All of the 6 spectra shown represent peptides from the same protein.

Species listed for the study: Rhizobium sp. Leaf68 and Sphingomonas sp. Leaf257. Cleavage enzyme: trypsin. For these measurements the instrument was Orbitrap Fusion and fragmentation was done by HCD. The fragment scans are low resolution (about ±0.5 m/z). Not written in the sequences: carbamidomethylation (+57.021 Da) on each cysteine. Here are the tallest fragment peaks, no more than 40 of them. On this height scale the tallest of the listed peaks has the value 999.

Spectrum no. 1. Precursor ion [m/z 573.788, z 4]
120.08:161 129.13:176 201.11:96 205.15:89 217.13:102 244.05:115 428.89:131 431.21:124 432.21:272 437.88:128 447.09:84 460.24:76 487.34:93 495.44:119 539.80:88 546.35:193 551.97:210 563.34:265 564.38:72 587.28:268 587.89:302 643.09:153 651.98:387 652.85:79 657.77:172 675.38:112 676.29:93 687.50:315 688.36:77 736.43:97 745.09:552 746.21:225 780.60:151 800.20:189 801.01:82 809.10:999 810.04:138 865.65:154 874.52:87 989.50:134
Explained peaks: y(3) (431.21) | y(4) (546.35) | y(5) (675.38) | y(7) (874.52) | y(7)++ (437.88) | y(8) (989.50) | y(11)++ (651.98) | y(12)++ (687.50) | y(13)++ (745.09) | y(14)++ (780.60) | y(15)++ (809.10) | y(15)+++ (539.80) | y(16)++ (865.65) | b(2) (205.15) | b(4) (432.21) | b(5) (563.34) | b(9)++ (460.24) | y(1)-H2O (129.13) | imm(F) (120.08) | b(5) 13C (564.38)
Likeliest peptide: FGVQMIGADAEAIDKAEDRQK [confident]

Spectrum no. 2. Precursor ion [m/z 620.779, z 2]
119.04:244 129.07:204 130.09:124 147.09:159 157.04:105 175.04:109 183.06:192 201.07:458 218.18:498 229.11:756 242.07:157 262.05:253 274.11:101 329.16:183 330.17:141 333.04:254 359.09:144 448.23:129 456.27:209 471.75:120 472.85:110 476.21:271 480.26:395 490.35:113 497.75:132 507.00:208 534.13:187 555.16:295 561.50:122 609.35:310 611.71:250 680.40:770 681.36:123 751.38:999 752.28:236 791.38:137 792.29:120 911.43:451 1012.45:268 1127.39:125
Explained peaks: y(1) (147.09) | y(2) (218.18) | y(4) (480.26) | y(5) (609.35) | y(6) (680.40) | y(7) (751.38) | y(8) (911.43) | y(8)++ (456.27) | y(9) (1012.45) | y(9)++ (507.00) | y(10) (1127.39) | b(2) (229.11) | b(3) (330.17) | b(4) (490.35) | y(1)-H2O (129.07) | y(9)-H2O++ (497.75) | a(2) (201.07) | prec-H2O++ (611.71) | y(6) 13C (681.36) | y(7) 13C (752.28)
Likeliest peptide: IDTCAAEFDAK [confident]

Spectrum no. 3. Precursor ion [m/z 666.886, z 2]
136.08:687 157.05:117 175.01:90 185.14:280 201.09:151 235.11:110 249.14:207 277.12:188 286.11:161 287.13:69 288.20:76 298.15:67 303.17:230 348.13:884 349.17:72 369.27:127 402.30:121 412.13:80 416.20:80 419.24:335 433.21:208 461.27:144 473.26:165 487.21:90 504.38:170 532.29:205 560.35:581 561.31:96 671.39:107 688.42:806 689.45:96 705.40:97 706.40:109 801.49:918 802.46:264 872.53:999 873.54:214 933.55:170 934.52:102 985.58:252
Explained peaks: y(1) (175.01) | y(2) (288.20) | y(3) (402.30) | y(4) (473.26) | y(5) (560.35) | y(6) (688.42) | y(7) (801.49) | y(8) (872.53) | y(9) (985.58) | b(2) (185.14) | b(3) (348.13) | b(4) (461.27) | b(5) (532.29) | y(6)-NH3 (671.39) | a(4) (433.21) | a(5) (504.38) | a(2) or y(1)-H2O (157.05) | imm(Y) (136.08) | y(5) 13C (561.31) | y(6) 13C (689.45) | y(7) 13C (802.46) | y(8) 13C (873.54)
Likeliest peptide: LAYLALQSANLR [confident]

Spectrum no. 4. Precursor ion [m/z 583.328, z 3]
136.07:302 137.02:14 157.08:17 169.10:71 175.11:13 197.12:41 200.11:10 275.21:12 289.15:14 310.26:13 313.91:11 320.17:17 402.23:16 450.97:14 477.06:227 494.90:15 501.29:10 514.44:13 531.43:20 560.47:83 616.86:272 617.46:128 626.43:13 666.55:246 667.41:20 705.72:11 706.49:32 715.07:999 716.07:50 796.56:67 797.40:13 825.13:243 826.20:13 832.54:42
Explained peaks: y(8) (832.54) | y(10)++ (560.47) | y(11)++ (616.86) | y(12)++ (666.55) | y(13)++ (715.07) | y(13)+++ (477.06) | y(14)++ (796.56) | y(15)++ (825.13) | imm(Y) (136.07)
Likeliest peptide: VGYPVLMRPSFVLGGR [confident]

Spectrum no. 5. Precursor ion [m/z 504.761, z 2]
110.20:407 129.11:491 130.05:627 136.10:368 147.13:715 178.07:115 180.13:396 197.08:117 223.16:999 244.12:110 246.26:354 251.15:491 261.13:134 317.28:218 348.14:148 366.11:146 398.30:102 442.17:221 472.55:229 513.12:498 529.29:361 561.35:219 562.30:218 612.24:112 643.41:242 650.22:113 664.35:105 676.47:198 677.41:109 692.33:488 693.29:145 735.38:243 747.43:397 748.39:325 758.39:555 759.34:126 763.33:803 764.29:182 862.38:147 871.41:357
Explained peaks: y(1) (147.13) | y(2) (246.26) | y(3) (317.28) | y(5) (643.41) | y(6) (758.39) | y(7) (871.41) | b(2) (251.15) | b(3) (366.11) | b(4) (529.29) | b(5) (692.33) | b(6) (763.33) | b(7) (862.38) | y(1)-H2O (129.11) | b(3)-H2O (348.14) | a(2) (223.16) | a(5) (664.35) | a(6) (735.38) | imm(Y) (136.10) | b(5) 13C (693.29) | y(6) 13C (759.34) | b(6) 13C (764.29)
Likeliest peptide: HIDYYAVK [confident]

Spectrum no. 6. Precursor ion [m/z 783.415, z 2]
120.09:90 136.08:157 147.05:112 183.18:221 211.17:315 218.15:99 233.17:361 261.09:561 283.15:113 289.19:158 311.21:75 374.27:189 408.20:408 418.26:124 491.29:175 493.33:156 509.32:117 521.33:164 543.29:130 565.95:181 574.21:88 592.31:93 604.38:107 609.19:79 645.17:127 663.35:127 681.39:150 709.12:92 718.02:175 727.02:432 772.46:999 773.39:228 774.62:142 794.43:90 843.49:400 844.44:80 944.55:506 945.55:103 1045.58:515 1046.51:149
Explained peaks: y(1) (147.05) | y(2) (218.15) | y(3) (289.19) | y(4) (418.26) | y(8) (772.46) | y(9) (843.49) | y(10) (944.55) | y(11) (1045.58) | y(14)++ (727.02) | b(2) (211.17) | b(3) (374.27) | b(4) (521.33) | b(7) (794.43) | y(14)-H2O++ (718.02) | a(2) (183.18) | a(4) (493.33) | y(6) or b(5)-H2O (604.38) | imm(F) (120.09) | imm(Y) (136.08) | y(8) 13C (773.39) | y(9) 13C (844.44) | y(10) 13C (945.55) | y(11) 13C (1046.51)
Likeliest peptide: IPYFTTAPASVEAAK [confident]

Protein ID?
Carbamoyl phosphate synthase large chain (carB, A0A7Y7QRS0, Sphingomonas sanguinis).

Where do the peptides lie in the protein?
FGVQMIGADAEAIDKAEDRQK (111-131), LAYLALQSANLR (499-510), IDTCAAEFDAK (555-565), VGYPVLMRPSFVLGGR (743-758), HIDYYAVK (918-925), IPYFTTAPASVEAAK (1072-1086).

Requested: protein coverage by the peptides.
Covered: 83 of 1110 residues = 7%.